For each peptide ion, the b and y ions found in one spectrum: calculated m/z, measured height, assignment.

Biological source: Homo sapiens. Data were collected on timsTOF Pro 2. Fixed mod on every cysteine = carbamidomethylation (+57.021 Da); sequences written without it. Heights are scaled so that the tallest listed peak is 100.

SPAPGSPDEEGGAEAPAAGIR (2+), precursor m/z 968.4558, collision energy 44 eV
1. 497.235 (100) = b6
2. 838.358 (54) = b9
3. 855.468 (44) = y9
4. 969.511 (76) = y11
5. 1098.554 (66) = y12
6. 1439.676 (45) = y15

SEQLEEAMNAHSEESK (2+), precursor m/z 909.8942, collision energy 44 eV
1. 458.225 (73) = b4
2. 492.230 (48) = y4
3. 587.267 (92) = b5
4. 716.310 (51) = b6
5. 787.347 (54) = b7
6. 787.358 (40) = y7
7. 901.401 (100) = y8
8. 918.387 (51) = b8
9. 1032.430 (49) = b9
10. 1032.442 (50) = y9
11. 1103.467 (58) = b10
12. 1103.479 (97) = y10
13. 1361.564 (52) = y12

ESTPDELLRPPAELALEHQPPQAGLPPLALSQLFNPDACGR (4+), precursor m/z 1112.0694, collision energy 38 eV
1. 395.169 (47) = y7 2+
2. 463.208 (63) = y4
3. 578.235 (52) = y5
4. 675.288 (40) = y6
5. 789.331 (56) = y7
6. 878.446 (42) = y16 2+
7. 936.399 (35) = y8
8. 1049.483 (9) = y9
9. 1112.566 (100) = b20 2+
10. 1177.542 (26) = y10
11. 1264.574 (4) = y11
12. 1345.693 (35) = b25 2+

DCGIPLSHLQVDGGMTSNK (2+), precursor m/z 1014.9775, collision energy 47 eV
1. 333.086 (97) = b3
2. 348.188 (97) = y3
3. 446.170 (85) = b4
4. 694.319 (100) = y7
5. 908.414 (70) = y9
6. 993.482 (82) = b9
7. 1036.473 (51) = y10
8. 1286.616 (63) = y12

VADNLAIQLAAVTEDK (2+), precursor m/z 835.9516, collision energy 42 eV
1. 513.267 (73) = b5
2. 584.304 (8) = b6
3. 591.298 (10) = y5
4. 662.336 (52) = y6
5. 733.373 (72) = y7
6. 846.457 (65) = y8
7. 938.531 (55) = b9
8. 974.515 (67) = y9
9. 1080.605 (67) = b11
10. 1087.599 (50) = y10
11. 1158.636 (43) = y11
12. 1271.721 (69) = y12
13. 1571.828 (100) = y15

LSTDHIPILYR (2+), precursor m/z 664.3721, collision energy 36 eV
1. 338.182 (7) = y2
2. 417.198 (5) = b4
3. 451.266 (9) = y3
4. 554.257 (17) = b5
5. 564.350 (6) = y4
6. 661.403 (100) = y5
7. 667.341 (29) = b6
8. 764.394 (5) = b7
9. 774.487 (18) = y6
10. 877.478 (3) = b8
11. 911.546 (9) = y7
12. 1026.573 (5) = y8
13. 1127.621 (3) = y9
14. 1153.625 (6) = b10
15. 1214.653 (2) = y10

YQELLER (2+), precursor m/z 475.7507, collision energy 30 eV
1. 292.129 (19) = b2
2. 304.162 (14) = y2
3. 417.246 (20) = y3
4. 530.330 (39) = y4
5. 534.256 (15) = b4
6. 659.372 (100) = y5
7. 787.431 (34) = y6